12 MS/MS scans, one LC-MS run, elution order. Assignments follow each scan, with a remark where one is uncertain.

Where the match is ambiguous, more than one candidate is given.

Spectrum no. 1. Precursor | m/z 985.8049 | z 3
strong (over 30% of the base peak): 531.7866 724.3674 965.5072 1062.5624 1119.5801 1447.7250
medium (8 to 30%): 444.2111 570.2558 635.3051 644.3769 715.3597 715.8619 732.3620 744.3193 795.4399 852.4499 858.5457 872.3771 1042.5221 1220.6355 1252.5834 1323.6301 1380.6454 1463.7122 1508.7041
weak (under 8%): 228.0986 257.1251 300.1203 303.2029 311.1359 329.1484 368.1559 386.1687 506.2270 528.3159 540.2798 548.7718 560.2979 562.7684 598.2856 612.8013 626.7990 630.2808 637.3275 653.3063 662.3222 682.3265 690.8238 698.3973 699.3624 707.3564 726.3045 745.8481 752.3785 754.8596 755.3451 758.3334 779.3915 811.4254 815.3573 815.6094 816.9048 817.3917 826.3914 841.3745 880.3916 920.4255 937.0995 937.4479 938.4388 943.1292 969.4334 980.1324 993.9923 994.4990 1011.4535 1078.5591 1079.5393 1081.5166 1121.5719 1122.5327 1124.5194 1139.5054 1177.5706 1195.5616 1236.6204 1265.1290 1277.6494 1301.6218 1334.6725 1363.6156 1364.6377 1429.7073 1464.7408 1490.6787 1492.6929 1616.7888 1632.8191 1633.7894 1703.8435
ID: GAP(+15.99)GEKGEGGP(+15.99)P(+15.99)GIAGQP(+15.99)GGTGPP(+15.99)GPP(+15.99)GPQGVK
Probability: 0.70
Peak assignments:
228.0986 → int. GGP(+15.99)
257.1251 → int. AGQ
300.1203 → int. P(+15.99)GE
303.2029 → y3
329.1484 → int. P(+15.99)GGT
386.1687 → int. P(+15.99)GGTG
444.2111 → int. EKGE
528.3159 → y5
531.7866 → y11(2+)
540.2798 → int. P(+15.99)GIAGQ
560.2979 → y12(2+)
570.2558 → b13(2+)
626.7990 → b14(2+)
653.3063 → b15-18(2+)
662.3222 → b15(2+)
690.8238 → b16(2+)
698.3973 → y7
715.3597 → y16-18(2+)
715.8619 → y16-17(2+)
724.3674 → y16(2+)
745.8481 → b17-18(2+)
754.8596 → b17(2+)
779.3915 → y17-18(2+)
795.4399 → y8
816.9048 → y18(2+)
852.4499 → y9
938.4388 → b22-18(2+)
943.1292 → y31(3+)
965.5072 → y10
969.4334 → b11
980.1324 → parent-17(3+)
993.9923 → y22(2+)
994.4990 → y22(2+) isotope
1062.5624 → y11
1119.5801 → y12
1139.5054 → b13
1220.6355 → y13
1252.5834 → b14
1277.6494 → y14
1323.6301 → b15
1334.6725 → y15
1363.6156 → b16-17
1380.6454 → b16
1429.7073 → y16-18
1447.7250 → y16
1490.6787 → b17-18
1508.7041 → b17
1632.8191 → y18
1703.8435 → y19

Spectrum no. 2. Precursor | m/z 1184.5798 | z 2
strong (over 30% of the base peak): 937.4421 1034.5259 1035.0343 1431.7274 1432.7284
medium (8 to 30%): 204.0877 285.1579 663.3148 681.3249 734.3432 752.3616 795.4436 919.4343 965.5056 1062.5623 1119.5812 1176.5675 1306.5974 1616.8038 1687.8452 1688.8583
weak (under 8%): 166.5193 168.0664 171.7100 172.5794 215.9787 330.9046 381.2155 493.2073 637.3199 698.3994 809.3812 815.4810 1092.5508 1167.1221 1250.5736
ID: GEGGPP(+15.99)GIAGQPGGTGPP(+15.99)GPP(+15.99)GPQGVK
Probability: 0.30
Peak assignments:
285.1579 → int. QGV
381.2155 → int. PP(+15.99)GI
493.2073 → b6-18
663.3148 → b8-18
681.3249 → b8
734.3432 → b9-18
752.3616 → b9
795.4436 → y8
809.3812 → b10
919.4343 → b11-18
937.4421 → b11
965.5056 → y10
1034.5259 → y23(2+)
1035.0343 → y23(2+) isotope
1062.5623 → y11
1119.5812 → y12
1306.5974 → b16
1431.7274 → y16
1432.7284 → y16 isotope
1616.8038 → y18
1687.8452 → y19

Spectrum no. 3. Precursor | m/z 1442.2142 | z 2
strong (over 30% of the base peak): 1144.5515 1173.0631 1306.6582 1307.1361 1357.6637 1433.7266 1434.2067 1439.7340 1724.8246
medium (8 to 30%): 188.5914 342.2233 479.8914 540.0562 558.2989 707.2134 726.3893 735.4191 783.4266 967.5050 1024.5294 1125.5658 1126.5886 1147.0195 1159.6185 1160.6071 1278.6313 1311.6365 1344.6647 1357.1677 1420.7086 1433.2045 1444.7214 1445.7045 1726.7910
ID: GLTGPIGPP(+15.99)GPAGAP(+15.99)GDKGETGPSGPAGPTGAR
Probability: 0.35
Peak assignments:
558.2989 → y6
726.3893 → y8
967.5050 → y11
1024.5294 → y12
1125.5658 → y13
1144.5515 → y26(2+)
1159.6185 → b14
1173.0631 → y27(2+)
1306.6582 → y30(2+)
1311.6365 → y15
1357.1677 → y31(2+)
1357.6637 → y31(2+) isotope
1433.2045 → parent-18(2+)
1433.7266 → parent-17(2+)
1439.7340 → y16
1444.7214 → b17
1724.8246 → y19

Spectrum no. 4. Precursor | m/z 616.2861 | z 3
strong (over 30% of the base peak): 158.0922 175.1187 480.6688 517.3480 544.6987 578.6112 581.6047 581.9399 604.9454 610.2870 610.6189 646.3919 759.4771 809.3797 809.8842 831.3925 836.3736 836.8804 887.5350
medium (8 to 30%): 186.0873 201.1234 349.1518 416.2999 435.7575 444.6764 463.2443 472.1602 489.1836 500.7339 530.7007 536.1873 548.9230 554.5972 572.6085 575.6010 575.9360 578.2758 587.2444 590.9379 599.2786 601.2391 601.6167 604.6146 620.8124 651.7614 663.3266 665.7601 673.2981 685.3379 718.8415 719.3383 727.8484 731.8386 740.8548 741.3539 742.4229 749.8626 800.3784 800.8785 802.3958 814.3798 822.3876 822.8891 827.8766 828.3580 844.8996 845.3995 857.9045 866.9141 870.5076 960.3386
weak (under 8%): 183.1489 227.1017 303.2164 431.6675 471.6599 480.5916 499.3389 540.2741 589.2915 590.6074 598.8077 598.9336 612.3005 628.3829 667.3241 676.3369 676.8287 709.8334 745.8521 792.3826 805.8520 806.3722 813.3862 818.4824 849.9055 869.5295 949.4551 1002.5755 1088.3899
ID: NAYEESLDQLETLKR and a calcium ion in place of two protons (+37.947 Da), position not fixed by the fragments
Probability: 0.90
Peak assignments:
158.0922 → a2
175.1187 → y1
186.0873 → b2
201.1234 → int. SL
303.2164 → y2
349.1518 → b3
416.2999 → y3
435.7575 → y7-17(2+)
499.3389 → y4-18
517.3480 → y4
554.5972 → y13(3+)
578.2758 → y14(3+)
578.6112 → y14(3+) isotope
610.2870 → parent-18(3+)
610.6189 → parent-17(3+)
612.3005 → y10-17(2+)
620.8124 → y10(2+)
628.3829 → y5-18
646.3919 → y5
676.3369 → y11-18(2+)
676.8287 → y11-17(2+)
685.3379 → y11(2+)
740.8548 → y12-18(2+)
741.3539 → y12-17(2+)
749.8626 → y12(2+)
759.4771 → y6
822.3876 → y13-18(2+)
822.8891 → y13-17(2+)
827.8766 → b14-18(2+)
828.3580 → b14-17(2+)
831.3925 → y13(2+)
836.8804 → b14(2+)
857.9045 → y14-18(2+)
866.9141 → y14(2+)
869.5295 → y7-18
870.5076 → y7-17
887.5350 → y7
960.3386 → b8
1088.3899 → b9

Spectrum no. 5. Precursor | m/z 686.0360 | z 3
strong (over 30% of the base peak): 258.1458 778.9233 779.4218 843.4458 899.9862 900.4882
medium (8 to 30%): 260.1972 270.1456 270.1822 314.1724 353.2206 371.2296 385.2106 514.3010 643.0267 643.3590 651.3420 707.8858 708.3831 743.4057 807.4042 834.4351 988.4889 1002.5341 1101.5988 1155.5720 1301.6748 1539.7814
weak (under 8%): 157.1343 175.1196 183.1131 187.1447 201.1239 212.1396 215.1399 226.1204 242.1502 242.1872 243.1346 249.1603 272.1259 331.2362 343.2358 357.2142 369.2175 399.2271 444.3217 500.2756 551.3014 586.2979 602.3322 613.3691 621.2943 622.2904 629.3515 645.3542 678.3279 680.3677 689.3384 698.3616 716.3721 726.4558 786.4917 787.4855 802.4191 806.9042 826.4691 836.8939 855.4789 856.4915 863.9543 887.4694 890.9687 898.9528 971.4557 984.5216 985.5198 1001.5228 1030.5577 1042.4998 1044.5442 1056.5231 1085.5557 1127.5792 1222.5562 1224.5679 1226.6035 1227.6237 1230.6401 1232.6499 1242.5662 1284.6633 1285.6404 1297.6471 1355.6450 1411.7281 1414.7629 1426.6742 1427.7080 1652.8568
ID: AK(+58.01)LEAAIAEAEDRGELALK
Probability: 0.75
Peak assignments:
215.1399 → int. LE-28
242.1872 → y2-18
243.1346 → int. LE
258.1458 → b2
260.1972 → y2
272.1259 → int. EAA
314.1724 → int. LEA
331.2362 → y3
343.2358 → a3
353.2206 → b3-18
369.2175 → b7-18(2+)
371.2296 → b3
385.2106 → int. LEAA
444.3217 → y4
500.2756 → b4
551.3014 → y10(2+)
651.3420 → y12(2+)
680.3677 → parent-17(3+)
707.8858 → y13(2+)
708.3831 → y13(2+) isotope
743.4057 → y14(2+)
778.9233 → y15(2+)
779.4218 → y15(2+) isotope
786.4917 → y7
806.9042 → b15(2+)
826.4691 → b8
834.4351 → y16-18(2+)
843.4458 → y16(2+)
898.9528 → b17(2+)
899.9862 → y17(2+)
900.4882 → y17(2+) isotope
984.5216 → y18-17(2+)
1030.5577 → y9
1101.5988 → y10
1230.6401 → y11
1284.6633 → y12-17
1301.6748 → y12
1414.7629 → y13

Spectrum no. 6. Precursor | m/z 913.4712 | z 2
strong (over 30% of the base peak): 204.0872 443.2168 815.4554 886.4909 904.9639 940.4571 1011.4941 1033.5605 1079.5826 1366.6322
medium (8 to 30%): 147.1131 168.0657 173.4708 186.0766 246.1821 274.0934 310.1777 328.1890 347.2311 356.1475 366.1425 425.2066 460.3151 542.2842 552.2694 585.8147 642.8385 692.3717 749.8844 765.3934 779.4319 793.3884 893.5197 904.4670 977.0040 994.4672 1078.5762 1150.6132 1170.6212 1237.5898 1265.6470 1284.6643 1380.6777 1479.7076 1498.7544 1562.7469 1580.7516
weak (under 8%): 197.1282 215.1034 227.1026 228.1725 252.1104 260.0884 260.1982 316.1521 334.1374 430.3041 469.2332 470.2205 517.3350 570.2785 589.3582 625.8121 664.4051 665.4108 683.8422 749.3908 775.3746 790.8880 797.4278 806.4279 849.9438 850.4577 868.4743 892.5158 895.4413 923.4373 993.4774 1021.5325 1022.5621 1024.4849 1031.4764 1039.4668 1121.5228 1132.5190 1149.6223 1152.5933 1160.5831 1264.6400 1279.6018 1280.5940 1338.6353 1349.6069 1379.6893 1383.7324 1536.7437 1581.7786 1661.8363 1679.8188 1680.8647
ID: (+27.99)-VSLDVNHFAPEELTVK
Probability: 0.80
Peak assignments:
147.1131 → y1
215.1034 → b2
227.1026 → int. PE
228.1725 → y2-18
246.1821 → y2
252.1104 → int. NH
310.1777 → b3-18
316.1521 → int. SLD
328.1890 → b3
347.2311 → y3
356.1475 → int. PEE
425.2066 → b4-18
443.2168 → b4
460.3151 → y4
469.2332 → int. PEEL
470.2205 → int. NHFA
542.2842 → b5
570.2785 → int. PEELT
585.8147 → y10(2+)
589.3582 → y5
642.8385 → y11(2+)
692.3717 → y12(2+)
749.8844 → y13(2+)
765.3934 → a7
775.3746 → b7-18
790.8880 → b14(2+)
793.3884 → b7
806.4279 → y14(2+)
815.4554 → y7
849.9438 → y15(2+)
868.4743 → y8-18
886.4909 → y8
904.4670 → parent-18(2+)
904.9639 → parent-17(2+)
923.4373 → b8-17
940.4571 → b8
993.4774 → b9-18
994.4672 → b9-17
1011.4941 → b9
1033.5605 → y9
1170.6212 → y10
1237.5898 → b11
1284.6643 → y11
1338.6353 → a12
1349.6069 → b12-17
1366.6322 → b12
1383.7324 → y12
1479.7076 → b13
1498.7544 → y13
1562.7469 → b14-18
1661.8363 → b15-18
1680.8647 → y15-18

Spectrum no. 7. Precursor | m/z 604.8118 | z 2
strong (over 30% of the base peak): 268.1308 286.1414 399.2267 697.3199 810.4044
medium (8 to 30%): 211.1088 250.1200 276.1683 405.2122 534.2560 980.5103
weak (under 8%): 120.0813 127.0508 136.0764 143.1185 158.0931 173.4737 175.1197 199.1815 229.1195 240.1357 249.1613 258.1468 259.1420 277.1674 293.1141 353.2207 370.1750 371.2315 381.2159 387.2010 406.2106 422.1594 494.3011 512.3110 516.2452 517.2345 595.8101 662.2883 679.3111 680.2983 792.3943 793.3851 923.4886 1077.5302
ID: (+27.99)-ISGLIYEETR
Probability: 0.75
Alternatives: IS(+27.99)GLIYEETR (0.10)
These differ only in where the modification sits.
Peak assignments for the first candidate:
136.0764 → immonium Y
158.0931 → y1-17
175.1197 → y1
211.1088 → b2-18
229.1195 → b2
258.1468 → a3
259.1420 → y2-17
268.1308 → b3-18
276.1683 → y2
286.1414 → b3
293.1141 → int. YE
371.2315 → a4
381.2159 → b4-18
387.2010 → y3-18
399.2267 → b4
405.2122 → y3
422.1594 → int. YEE
494.3011 → b5-18
512.3110 → b5
516.2452 → y4-18
534.2560 → y4
595.8101 → parent-18(2+)
679.3111 → y5-18
680.2983 → y5-17
697.3199 → y5
792.3943 → y6-18
793.3851 → y6-17
810.4044 → y6
923.4886 → y7
980.5103 → y8

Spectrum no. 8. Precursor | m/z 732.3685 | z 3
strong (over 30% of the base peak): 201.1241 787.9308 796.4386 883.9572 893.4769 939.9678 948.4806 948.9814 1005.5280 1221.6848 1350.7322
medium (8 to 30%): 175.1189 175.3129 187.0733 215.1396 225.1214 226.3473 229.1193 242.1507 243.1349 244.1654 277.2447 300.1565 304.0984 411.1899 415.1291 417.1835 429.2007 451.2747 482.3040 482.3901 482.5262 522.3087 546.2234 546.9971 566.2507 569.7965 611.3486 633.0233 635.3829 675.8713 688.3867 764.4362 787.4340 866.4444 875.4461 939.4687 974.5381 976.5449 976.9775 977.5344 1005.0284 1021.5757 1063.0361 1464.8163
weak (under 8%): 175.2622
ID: unidentified

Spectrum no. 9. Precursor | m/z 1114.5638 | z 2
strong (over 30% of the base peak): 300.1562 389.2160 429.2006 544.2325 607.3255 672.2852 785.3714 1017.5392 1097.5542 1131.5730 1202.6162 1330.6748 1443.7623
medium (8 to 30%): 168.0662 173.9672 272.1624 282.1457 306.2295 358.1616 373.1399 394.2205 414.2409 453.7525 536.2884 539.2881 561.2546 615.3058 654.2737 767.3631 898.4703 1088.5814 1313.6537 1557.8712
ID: (+27.99)-GTLEDQIIQANPALEAFGNAK
Probability: 0.85
Formula: C97H154N26O34 | Precursor error: +0.4 ppm
Peak assignments:
272.1624 → a3
282.1457 → b3-18
300.1562 → b3
358.1616 → int. LED
373.1399 → int. EDQ
389.2160 → y4
429.2006 → b4
536.2884 → y5
544.2325 → b5
607.3255 → y6
654.2737 → b6-18
672.2852 → b6
767.3631 → b7-18
785.3714 → b7
1017.5392 → y10
1097.5542 → b10
1131.5730 → y11
1202.6162 → y12
1313.6537 → y13-17
1330.6748 → y13
1443.7623 → y14

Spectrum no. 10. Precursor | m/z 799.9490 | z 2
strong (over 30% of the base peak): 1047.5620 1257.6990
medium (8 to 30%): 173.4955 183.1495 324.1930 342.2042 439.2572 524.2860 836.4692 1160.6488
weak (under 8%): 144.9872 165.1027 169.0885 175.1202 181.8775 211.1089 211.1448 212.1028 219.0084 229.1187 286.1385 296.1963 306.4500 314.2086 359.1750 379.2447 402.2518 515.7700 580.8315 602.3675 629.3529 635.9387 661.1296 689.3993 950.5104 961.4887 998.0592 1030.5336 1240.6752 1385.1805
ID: (+27.99)-ISLPLPNFSSLNLR
Probability: 0.70
Alternatives: IS(+27.99)LPLPNFSSLNLR (0.15)
These differ only in where the modification sits.
Peak assignments for the first candidate:
175.1202 → y1
183.1495 → int. LP-28
211.1089 → b2-18
211.1448 → int. LP
212.1028 → int. PN
229.1187 → b2
314.2086 → a3
324.1930 → b3-18
342.2042 → b3
359.1750 → int. PNF
402.2518 → y3
439.2572 → b4
515.7700 → y9-17(2+)
524.2860 → y9(2+)
580.8315 → y10(2+)
602.3675 → y5
629.3529 → y11(2+)
689.3993 → y6
836.4692 → y7
950.5104 → y8
1030.5336 → y9-17
1047.5620 → y9
1160.6488 → y10
1240.6752 → y11-17
1257.6990 → y11

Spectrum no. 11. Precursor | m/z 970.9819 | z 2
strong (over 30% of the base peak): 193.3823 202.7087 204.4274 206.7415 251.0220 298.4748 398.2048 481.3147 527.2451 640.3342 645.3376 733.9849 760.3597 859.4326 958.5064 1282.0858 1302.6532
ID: (+27.99)-LQQELDDLVVDLDNQR
Probability: 0.40
Peak assignments:
398.2048 → b3
527.2451 → b4
640.3342 → b5
645.3376 → y5
760.3597 → y6
859.4326 → y7
958.5064 → y8

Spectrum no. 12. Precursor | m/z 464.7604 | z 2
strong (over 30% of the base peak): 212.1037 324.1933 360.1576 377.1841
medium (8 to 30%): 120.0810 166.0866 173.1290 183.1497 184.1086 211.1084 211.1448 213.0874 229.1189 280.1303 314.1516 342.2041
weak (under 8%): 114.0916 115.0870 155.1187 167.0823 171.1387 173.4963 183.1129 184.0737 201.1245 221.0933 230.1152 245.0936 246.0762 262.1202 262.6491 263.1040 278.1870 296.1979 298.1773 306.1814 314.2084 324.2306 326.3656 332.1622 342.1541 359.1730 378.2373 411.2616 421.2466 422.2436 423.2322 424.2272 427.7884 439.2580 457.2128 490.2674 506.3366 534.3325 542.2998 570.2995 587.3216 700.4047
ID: (+27.99)-ISLPLPNF
Probability: 0.45
Alternatives: IS(+27.99)LPLPNF (0.45)
These differ only in where the modification sits.
Peak assignments for the first candidate:
114.0916 → a1
120.0810 → immonium F
166.0866 → y1
183.1497 → int. LP-28
184.1086 → int. PN-28
201.1245 → a2
211.1084 → b2-18
211.1448 → int. LP
212.1037 → int. PN
229.1189 → b2
262.1202 → y2-18
263.1040 → y2-17
280.1303 → y2
298.1773 → int. SLP
314.2084 → a3
324.1933 → b3-18
324.2306 → int. LPL
342.2041 → b3
359.1730 → y3-18
360.1576 → y3-17
377.1841 → y3
411.2616 → a4
421.2466 → b4-18
422.2436 → int. PLPN
439.2580 → b4
490.2674 → y4
534.3325 → b5-18
570.2995 → y5-17
587.3216 → y5
700.4047 → y6

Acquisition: The sample was obtained from Sus scrofa. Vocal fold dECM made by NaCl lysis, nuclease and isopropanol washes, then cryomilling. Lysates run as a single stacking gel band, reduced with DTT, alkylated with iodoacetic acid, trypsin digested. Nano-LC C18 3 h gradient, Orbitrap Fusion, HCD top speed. Sample conditions: material: vocal fold; treatment: decellularized. The peptides result from digestion with trypsin. MS used: Orbitrap Fusion.